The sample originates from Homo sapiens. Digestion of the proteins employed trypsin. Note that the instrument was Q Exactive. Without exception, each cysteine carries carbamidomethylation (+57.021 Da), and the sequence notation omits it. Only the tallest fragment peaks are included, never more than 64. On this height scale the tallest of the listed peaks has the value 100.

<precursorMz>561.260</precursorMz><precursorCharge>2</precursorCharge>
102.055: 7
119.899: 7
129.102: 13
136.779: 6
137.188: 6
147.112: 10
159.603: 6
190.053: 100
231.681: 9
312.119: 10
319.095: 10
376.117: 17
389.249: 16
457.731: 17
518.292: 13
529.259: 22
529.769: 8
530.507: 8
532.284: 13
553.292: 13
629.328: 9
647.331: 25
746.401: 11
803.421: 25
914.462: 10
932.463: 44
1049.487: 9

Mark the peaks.
imm E (102.055); y1-H2O (129.102); y1 (147.112); b1 (190.053); b3-CH4SO (312.119); b2 (319.095); b3 (376.117); y2 (389.249); y7-H2O 2+ (457.731); y3 (518.292); parent-CH4SO 2+ (529.259); y4-H2O (629.328); y4 (647.331); y5 (746.401); y6 (803.421); y7-H2O (914.462); y7 (932.463)

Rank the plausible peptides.
[Acetyl]-M[Oxidation]EGVEEK[GG]K (almost certain)

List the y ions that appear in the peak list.
y1, y2, y3, y4, y5, y6 and y7.

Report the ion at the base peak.
The identity of the m/z 190.053 peak is b1: the first residue (M), charge 1+.